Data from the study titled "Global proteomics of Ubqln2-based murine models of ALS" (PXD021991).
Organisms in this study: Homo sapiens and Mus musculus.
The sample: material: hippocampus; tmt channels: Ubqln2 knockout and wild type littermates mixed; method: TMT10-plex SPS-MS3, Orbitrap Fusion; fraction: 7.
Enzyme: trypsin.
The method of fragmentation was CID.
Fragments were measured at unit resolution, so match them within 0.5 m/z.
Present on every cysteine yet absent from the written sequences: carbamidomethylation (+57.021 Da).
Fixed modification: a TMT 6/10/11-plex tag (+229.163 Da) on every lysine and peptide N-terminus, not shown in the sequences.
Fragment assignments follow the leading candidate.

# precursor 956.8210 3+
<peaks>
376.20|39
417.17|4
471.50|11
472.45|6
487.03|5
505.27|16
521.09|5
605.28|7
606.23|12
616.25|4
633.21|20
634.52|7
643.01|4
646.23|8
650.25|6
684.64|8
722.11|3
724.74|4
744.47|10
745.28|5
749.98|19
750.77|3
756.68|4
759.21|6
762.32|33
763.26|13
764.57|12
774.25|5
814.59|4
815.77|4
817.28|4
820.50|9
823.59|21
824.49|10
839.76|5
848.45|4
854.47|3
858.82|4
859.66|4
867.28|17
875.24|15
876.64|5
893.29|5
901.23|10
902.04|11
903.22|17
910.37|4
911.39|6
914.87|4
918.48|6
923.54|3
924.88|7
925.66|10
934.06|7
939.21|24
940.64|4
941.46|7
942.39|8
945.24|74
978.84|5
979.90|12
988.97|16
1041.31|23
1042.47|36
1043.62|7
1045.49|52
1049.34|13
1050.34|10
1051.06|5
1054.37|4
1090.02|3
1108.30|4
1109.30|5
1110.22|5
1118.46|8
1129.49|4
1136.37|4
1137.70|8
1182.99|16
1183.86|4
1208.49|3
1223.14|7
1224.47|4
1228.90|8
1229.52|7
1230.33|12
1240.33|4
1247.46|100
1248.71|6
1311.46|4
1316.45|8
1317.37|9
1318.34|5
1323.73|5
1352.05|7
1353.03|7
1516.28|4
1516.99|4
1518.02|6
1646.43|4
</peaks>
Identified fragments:
* 376.20 = y1
* 417.17 = a2
* 505.27 = y2
* 616.25 = y3-17
* 633.21 = y3
* 646.23 = b4
* 749.98 = b13-18^2
* 762.32 = y4
* 763.26 = y4 M+1
* 820.50 = y13^2
* 823.59 = b14^2
* 867.28 = b15^2
* 875.24 = y5
* 901.23 = b16-18^2
* 910.37 = b16^2
* 942.39 = b7
* 945.24 = b17-18^2 or y6-17
* 1041.31 = b8
* 1045.49 = b19-18^2 or b19-17^2
* 1049.34 = y7
* 1050.34 = y7 M+1
* 1136.37 = y8
* 1182.99 = b21^2
* 1229.52 = b10
* 1247.46 = b22^2
* 1316.45 = b11
Likeliest peptide: SQNSPQAVSTSSLESSSSIEQEK (0.99)
Elemental formula: C112[13C]8H200N30[15N]2O48
Calculated mass: 2867.4402 Da
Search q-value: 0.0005
From protein: Myotubularin-related protein 13 (Sbf2, E9PXF8)
Protein's organism: Mus musculus
Measured neutral mass: 2867.441 Da